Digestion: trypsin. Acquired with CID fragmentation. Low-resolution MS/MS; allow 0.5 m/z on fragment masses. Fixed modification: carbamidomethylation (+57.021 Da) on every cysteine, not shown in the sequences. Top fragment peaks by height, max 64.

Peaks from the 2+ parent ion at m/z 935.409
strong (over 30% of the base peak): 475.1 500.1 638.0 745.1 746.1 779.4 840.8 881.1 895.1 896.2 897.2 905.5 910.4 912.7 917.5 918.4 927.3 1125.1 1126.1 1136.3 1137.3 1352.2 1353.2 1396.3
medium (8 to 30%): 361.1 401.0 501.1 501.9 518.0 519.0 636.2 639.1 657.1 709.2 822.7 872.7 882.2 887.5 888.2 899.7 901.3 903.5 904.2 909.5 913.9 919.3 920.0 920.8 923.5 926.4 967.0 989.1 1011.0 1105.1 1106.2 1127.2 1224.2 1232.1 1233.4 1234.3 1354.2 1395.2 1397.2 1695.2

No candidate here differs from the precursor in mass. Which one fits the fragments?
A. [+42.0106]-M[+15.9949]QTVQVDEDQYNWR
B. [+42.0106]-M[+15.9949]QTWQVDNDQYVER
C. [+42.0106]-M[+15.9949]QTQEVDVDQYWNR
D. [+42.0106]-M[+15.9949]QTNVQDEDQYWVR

[+42.0106]-M[+15.9949]QTVQVDEDQYNWR, choice A. Matched b and y fragment ions: 14 for A, 4 for B, 8 for C and 2 for D.

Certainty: secure, 99%
Identified fragments: 361.1: y2 | 475.1: y3 | 638.0: y4 | 881.1: y6 | 1125.1: y8 | 1224.2: y9 | 1352.2: y10 | 840.8: y13²⁺ | 518.0: b4 | 745.1: b6 | 989.1: b8 | 1232.1: b10 | 1395.2: b11 | 1695.2: b13 | 401.0: b3-H2O | 500.1: b4-H2O | 926.4: prec-H2O²⁺ | 746.1: b6 13C | 882.2: y6 13C | 1126.1: y8 13C | 1353.2: y10 13C